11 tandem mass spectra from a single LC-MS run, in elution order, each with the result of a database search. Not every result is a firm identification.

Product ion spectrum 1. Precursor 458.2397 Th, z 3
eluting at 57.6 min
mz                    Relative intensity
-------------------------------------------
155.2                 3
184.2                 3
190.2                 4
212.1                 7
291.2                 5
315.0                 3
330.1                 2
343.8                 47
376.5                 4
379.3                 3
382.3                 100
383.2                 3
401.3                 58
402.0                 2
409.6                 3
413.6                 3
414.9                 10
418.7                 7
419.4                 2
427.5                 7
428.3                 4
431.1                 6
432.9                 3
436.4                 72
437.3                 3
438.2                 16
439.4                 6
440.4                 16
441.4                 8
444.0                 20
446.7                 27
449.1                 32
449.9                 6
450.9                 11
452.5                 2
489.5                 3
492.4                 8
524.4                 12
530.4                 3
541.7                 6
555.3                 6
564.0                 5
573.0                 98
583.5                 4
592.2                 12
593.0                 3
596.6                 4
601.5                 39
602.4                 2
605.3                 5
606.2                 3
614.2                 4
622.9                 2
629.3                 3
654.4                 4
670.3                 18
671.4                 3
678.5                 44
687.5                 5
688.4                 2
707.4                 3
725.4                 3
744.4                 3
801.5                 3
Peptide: (carb)-KGPFVDGHLMTK
Certainty: tentative
Could also be: K(carb)GPFVDGHLMTK [doubtful]
The site of the modification is ambiguous.
Matched peaks (top candidate): y3 +MTK = 379.3, y4 +L = 492.4, y5 +H = 629.3, y6++ +G = 343.8, y7 +D = 801.5, y7++ = 401.3, y8++ +V = 450.9, y9++ +F = 524.4, y10++ +P = 573.0, y10+++ = 382.3, y11++ +G = 601.5, b6 = 687.5, b7 +G = 744.4, b2-NH3 = 212.1, b6-NH3 = 670.3, b6-NH3 M+1 = 671.4, b6 M+1 = 688.4

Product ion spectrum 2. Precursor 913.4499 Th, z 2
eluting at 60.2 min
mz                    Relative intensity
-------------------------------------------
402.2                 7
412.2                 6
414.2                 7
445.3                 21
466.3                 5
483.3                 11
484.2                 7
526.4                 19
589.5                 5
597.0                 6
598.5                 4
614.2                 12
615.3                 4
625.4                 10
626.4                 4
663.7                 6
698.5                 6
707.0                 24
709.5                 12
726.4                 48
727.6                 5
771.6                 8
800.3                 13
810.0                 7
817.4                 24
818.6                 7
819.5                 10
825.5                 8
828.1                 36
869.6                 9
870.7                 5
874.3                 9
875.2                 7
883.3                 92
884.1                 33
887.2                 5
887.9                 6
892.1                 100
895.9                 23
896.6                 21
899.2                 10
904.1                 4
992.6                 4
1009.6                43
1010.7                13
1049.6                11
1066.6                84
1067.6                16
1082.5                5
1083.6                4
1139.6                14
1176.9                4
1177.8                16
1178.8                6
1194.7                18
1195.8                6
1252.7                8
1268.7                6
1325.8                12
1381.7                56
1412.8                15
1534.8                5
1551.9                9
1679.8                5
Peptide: (carb)-QLESMQGPSVTVNHQK
Certainty: fairly confident
Matched peaks: y3 +HQK = 412.2, y4 +N = 526.4, y5 +V = 625.4, y6 +T = 726.4, y7 +V = 825.5, y9 +PS = 1009.6, y10 +G = 1066.6, y11 +Q = 1194.7, y12 +M = 1325.8, y13 +S = 1412.8, y13++ = 707.0, y14++ +E = 771.6, y15++ +L = 828.1, b3 +(carb)-QLE = 414.2, b7 = 817.4, b14 = 1551.9, b15 +Q = 1679.8, y6-NH3 = 709.5, y9-NH3 = 992.6, y10-NH3 = 1049.6, b4-H2O = 483.3, b5-H2O = 614.2, b7-NH3 = 800.3, b10-H2O = 1082.5, b14-NH3 = 1534.8, y5 M+1 = 626.4, y6 M+1 = 727.6, y9 M+1 = 1010.7, y10 M+1 = 1067.6, y11 M+1 = 1195.8

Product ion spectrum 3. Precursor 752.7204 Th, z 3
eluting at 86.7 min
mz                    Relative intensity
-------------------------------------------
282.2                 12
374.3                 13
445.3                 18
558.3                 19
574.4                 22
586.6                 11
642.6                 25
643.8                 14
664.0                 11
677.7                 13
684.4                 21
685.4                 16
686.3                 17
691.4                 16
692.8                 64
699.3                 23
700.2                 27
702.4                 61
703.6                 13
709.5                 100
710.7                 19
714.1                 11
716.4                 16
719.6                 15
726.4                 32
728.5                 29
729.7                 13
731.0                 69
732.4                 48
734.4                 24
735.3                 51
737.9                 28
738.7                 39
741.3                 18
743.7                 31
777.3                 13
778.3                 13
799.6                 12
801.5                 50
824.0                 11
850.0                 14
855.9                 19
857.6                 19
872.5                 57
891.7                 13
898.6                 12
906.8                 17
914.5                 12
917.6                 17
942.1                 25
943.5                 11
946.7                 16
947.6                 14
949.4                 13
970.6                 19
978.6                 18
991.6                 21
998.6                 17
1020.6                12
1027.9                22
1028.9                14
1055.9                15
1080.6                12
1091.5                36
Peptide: SEVLEQK(carb)LNDNAAVQEAVQK
Certainty: fairly confident
Matched peaks: y3 +VQK = 374.3, y4 +A = 445.3, y5 +E = 574.4, y6 +Q = 702.4, y7 +V = 801.5, y8 +A = 872.5, y9 +A = 943.5, y15++ = 850.0, y16++ +E = 914.5, y18++ +VL = 1020.6, b5 = 558.3, b6 +Q = 686.3, b8 +K(carb)L = 970.6, b12++ = 692.8, b13++ +A = 728.5, b17++ = 942.1, b18++ +V = 991.6, b19++ +Q = 1055.9

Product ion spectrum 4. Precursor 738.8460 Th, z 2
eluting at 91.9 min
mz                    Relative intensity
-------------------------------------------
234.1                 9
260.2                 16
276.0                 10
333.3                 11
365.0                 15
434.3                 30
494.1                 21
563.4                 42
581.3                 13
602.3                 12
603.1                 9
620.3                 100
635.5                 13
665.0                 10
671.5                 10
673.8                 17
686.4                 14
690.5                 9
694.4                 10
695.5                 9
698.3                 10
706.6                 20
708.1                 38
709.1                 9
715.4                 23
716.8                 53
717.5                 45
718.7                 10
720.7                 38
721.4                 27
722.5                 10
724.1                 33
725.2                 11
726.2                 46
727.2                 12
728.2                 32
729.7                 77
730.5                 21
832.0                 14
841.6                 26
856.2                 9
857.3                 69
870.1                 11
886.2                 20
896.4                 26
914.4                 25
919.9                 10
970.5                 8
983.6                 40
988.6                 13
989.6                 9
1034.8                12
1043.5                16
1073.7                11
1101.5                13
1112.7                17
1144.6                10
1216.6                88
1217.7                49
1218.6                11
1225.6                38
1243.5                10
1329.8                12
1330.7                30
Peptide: (carb)-SYAESYLGETVSK
Certainty: fairly confident
Matched peaks: y2 +SK = 234.1, y3 +V = 333.3, y4 +T = 434.3, y5 +E = 563.4, y6 +G = 620.3, y9 +SYL = 983.6, y12++ +YAE = 673.8, b4 = 494.1, b5 +S = 581.3, b7 +YL = 857.3, b8 +G = 914.4, b9 +E = 1043.5, b11 +TV = 1243.5, b12 +S = 1330.7, y6-H2O = 602.3, y7-H2O = 715.4, b6-H2O = 726.2, b11-H2O = 1225.6, y8 or b8-H2O = 896.4, precursor-H2O++ = 729.7, b6-H2O M+1 = 727.2

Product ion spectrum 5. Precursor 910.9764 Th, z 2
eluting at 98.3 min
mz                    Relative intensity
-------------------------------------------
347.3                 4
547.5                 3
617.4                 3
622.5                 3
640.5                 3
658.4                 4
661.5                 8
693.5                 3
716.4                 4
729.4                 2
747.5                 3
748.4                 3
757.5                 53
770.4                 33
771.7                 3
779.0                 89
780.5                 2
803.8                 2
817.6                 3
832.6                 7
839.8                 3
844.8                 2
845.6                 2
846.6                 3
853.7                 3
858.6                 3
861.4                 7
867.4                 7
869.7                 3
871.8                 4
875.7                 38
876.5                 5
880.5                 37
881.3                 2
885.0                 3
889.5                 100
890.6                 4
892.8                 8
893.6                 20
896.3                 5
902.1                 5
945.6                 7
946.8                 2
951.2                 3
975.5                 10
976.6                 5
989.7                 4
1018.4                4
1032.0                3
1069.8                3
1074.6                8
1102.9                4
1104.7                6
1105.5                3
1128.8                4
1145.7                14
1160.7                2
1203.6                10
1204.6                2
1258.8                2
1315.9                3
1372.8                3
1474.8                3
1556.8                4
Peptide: YTPSGGLAELK(carb)NSIAEK
Certainty: fairly confident
Matched peaks: y3 +AEK = 347.3, y5 +SI = 547.5, y6 +N = 661.5, y7 +K(carb) = 832.6, y8 +L = 945.6, y9 +E = 1074.6, y10 +A = 1145.7, y11 +L = 1258.8, y12 +G = 1315.9, y13 +G = 1372.8, y15++ +PS = 779.0, b8 = 747.5, b9 +E = 876.5, b10 +L = 989.7, b11 +K(carb) = 1160.7, b14 +NSI = 1474.8, b7-H2O = 658.4, b8-H2O = 729.4, b9-H2O = 858.6, precursor-H2O++ = 902.1

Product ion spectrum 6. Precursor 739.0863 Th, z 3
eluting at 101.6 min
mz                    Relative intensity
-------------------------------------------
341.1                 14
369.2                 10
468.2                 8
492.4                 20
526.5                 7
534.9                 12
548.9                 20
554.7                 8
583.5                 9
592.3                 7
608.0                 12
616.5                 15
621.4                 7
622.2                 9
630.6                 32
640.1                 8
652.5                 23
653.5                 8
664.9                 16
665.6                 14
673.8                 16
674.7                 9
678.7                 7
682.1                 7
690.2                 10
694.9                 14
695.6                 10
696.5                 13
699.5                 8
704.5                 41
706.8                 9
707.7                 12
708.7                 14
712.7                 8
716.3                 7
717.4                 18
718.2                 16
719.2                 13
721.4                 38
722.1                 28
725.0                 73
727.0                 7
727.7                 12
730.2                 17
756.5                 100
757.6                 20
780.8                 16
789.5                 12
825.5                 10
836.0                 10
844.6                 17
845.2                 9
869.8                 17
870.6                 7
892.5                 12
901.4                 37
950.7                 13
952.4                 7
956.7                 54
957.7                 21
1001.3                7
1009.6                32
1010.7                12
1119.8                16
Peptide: ADEVLQK(carb)RLYSLPNVTVVK
Certainty: fairly confident
Matched peaks: y7 = 756.5, y8 +L = 869.8, y9 +S = 956.7, y10 +Y = 1119.8, y12++ +RL = 694.9, y13++ +K(carb) = 780.8, y14++ +Q = 844.6, y15++ +L = 901.4, y16++ +V = 950.7, b8++ = 492.4, b9++ +L = 548.9, b10++ +Y = 630.6, b10-H2O++ = 621.4, y7 M+1 = 757.6, y8 M+1 = 870.6, y9 M+1 = 957.7

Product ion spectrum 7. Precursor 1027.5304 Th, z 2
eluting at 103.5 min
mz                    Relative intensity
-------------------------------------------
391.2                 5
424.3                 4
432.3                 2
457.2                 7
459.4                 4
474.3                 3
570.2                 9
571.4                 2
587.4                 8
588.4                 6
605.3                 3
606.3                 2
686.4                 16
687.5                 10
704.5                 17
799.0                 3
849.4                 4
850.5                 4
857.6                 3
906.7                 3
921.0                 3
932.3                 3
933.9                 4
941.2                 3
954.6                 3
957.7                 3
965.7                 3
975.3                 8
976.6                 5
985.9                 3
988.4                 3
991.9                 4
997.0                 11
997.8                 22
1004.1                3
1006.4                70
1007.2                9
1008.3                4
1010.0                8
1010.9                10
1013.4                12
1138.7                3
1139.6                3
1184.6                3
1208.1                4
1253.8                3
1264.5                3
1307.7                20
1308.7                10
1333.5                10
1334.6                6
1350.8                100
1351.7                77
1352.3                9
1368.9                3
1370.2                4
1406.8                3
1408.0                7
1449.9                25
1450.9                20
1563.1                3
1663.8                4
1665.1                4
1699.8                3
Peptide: QYVTIVPDYPK(carb)EGVQFK
Certainty: tentative
Could also be: QYVTIVPDYPKEGVQFK(carb) [doubtful]
The site of the modification is ambiguous.
Matched peaks (top candidate): y8 = 975.3, y9 +Y = 1138.7, y9++ = 570.2, y10 +D = 1253.8, y11 +P = 1350.8, y12 +V = 1449.9, y13 +I = 1563.1, y14 +T = 1663.8, b3 +QYV = 391.2, b5 +TI = 605.3, b6 +V = 704.5, y8-H2O = 957.7, b4-H2O = 474.3, b5-H2O = 587.4, b6-H2O = 686.4, y9 M+1 = 1139.6, y11 M+1 = 1351.7, y12 M+1 = 1450.9

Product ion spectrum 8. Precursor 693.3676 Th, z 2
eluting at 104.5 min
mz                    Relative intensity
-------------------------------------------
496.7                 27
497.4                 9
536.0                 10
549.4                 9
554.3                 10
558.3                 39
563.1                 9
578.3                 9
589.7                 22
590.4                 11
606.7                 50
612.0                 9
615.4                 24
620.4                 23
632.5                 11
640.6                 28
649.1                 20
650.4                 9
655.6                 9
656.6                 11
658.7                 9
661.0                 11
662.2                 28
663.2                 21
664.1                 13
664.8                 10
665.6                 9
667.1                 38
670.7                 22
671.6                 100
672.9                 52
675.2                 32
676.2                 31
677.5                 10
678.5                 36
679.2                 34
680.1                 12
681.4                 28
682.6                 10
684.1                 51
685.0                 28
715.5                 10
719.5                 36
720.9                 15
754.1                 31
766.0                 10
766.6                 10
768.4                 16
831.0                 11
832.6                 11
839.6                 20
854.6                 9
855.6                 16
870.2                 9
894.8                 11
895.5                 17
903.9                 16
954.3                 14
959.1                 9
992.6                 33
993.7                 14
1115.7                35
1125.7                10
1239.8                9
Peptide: (carb)-LNPDAIVTTDGVK
Certainty: leaning
Matched peaks: y6 = 620.4, y7 +V = 719.5, y8 +I = 832.6, y11 +PDA = 1115.7, y11++ = 558.3, y12++ +N = 615.4, b5 = 554.3, b7 +IV = 766.6, b12 = 1239.8, precursor-H2O++ = 684.1

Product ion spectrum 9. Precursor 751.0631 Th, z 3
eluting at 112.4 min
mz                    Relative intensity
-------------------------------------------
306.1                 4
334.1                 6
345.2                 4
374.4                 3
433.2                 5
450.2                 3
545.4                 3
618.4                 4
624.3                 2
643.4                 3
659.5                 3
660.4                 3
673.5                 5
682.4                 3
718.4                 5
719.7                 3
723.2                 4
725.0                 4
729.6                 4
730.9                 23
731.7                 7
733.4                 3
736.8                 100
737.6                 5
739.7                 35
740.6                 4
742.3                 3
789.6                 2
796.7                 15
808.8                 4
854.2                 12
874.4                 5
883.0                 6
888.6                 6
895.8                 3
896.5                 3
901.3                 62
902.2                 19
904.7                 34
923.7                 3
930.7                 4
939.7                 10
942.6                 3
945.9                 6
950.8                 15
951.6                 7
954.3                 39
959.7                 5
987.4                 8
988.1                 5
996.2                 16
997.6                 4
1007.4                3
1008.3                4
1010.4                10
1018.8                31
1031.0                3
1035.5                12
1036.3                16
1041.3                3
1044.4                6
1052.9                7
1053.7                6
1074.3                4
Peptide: NTEVTDIPDHAVAVK(carb)MLLNK
Certainty: fairly confident
Matched peaks: y5 = 618.4, y6 +K(carb) = 789.6, y7 +V = 888.6, y8 +A = 959.7, y13++ = 739.7, y14++ +I = 796.7, y15++ +D = 854.2, y16++ +T = 904.7, y17++ +V = 954.3, y18++ +E = 1018.8, b3 +NTE = 345.2, b16++ = 883.0, b17++ +L = 939.7, b18++ +L = 996.2, y13-H2O++ = 730.9, b18-H2O++ or b18-NH3++ = 987.4

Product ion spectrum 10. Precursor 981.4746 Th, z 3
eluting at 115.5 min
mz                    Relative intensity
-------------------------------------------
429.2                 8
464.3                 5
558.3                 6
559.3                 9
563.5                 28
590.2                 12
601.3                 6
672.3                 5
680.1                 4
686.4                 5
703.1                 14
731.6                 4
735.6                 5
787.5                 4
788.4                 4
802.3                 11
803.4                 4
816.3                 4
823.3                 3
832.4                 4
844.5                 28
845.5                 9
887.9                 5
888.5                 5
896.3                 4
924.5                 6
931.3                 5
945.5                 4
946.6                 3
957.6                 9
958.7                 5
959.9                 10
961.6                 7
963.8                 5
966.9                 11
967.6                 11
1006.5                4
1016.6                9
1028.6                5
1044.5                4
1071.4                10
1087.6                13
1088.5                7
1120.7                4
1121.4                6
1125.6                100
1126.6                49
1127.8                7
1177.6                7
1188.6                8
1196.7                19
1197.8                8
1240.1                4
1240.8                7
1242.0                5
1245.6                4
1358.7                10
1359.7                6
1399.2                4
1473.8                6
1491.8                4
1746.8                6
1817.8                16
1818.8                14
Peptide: (carb)-EC(cam)QELVERTGIDC(cam)LAPALGSVHGPYK
Certainty: fairly confident
Matched peaks: y4 = 464.3, y5 +H = 601.3, y7 +SV = 787.5, y8 +G = 844.5, y9 +L = 957.6, y10 +A = 1028.6, y11 +P = 1125.6, y11++ = 563.5, y12 +A = 1196.7, y14++ +C(cam)L = 735.6, y19++ = 1006.5, y20++ +E = 1071.4, y21++ +V = 1120.7, b4 = 590.2, b6 +LV = 802.3, b7 +E = 931.3, b8 +R = 1087.6, b9 +T = 1188.6, b10 +G = 1245.6, b11 +I = 1358.7, b12 +D = 1473.8, b14 +C(cam)L = 1746.8, b15 +A = 1817.8, b22++ = 1240.1, b6 M+1 = 803.4, y8 M+1 = 845.5, y9 M+1 = 958.7, b8 M+1 = 1088.5, y11 M+1 = 1126.6, y12 M+1 = 1197.8, b11 M+1 = 1359.7, b15 M+1 = 1818.8

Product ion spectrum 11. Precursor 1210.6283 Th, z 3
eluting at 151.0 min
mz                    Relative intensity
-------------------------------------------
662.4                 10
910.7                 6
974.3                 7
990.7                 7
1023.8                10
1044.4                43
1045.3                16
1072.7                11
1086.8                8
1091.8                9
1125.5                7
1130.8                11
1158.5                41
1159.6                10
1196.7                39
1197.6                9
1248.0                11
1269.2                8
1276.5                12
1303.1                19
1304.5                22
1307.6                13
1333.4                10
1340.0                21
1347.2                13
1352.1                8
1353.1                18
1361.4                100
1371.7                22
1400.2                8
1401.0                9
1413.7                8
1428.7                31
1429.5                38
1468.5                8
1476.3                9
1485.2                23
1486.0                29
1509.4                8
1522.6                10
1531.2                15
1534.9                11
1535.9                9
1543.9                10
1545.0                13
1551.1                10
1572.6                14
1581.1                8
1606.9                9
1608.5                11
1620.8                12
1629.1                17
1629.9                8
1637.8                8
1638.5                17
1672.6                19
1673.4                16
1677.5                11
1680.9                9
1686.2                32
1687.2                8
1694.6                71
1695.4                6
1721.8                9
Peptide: (carb)-DVTGFVLGGHGDDMVPLVRYSYAGGIPLETLIPK
Certainty: doubtful
Matched peaks: y8 = 910.7, y9 +I = 1023.8, y13 = 1371.7, y19++ = 1044.4, y24++ = 1303.1, y27++ +GGH = 1428.7, y28++ +L = 1485.2, b6 = 662.4, b15 = 1543.9, b20++ = 1086.8, b25++ = 1304.5, b30++ = 1581.1, b31++ +L = 1637.8

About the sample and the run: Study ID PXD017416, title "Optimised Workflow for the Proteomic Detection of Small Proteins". Material from Bacillus subtilis subsp. subtilis str. 168 was analysed. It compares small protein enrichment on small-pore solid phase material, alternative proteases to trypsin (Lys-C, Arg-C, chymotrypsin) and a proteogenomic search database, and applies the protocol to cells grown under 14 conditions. Enzyme: trypsin. Spectra were acquired by CID fragmentation. Fragment tolerance: 0.5 m/z.